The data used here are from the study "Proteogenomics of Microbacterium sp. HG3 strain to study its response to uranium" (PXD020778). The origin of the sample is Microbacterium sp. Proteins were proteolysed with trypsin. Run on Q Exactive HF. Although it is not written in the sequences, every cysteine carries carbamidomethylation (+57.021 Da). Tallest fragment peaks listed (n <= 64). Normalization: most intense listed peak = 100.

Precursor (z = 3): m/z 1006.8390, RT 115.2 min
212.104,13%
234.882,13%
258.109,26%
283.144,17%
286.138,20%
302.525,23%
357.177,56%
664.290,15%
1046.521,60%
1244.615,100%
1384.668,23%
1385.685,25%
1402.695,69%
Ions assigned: 258.109 [int(GEA)] | 286.138 [b3] | 357.177 [b4] | 664.290 [y5] | 1046.521 [y9] | 1244.615 [y11] | 1384.668 [b14-18] | 1385.685 [b14-17] | 1402.695 [b14]
Proposed peptides:
1) VGEAVSSLMSIEAQTIGTPTPSVVDDWTK | 60%
2) something unlisted | 40%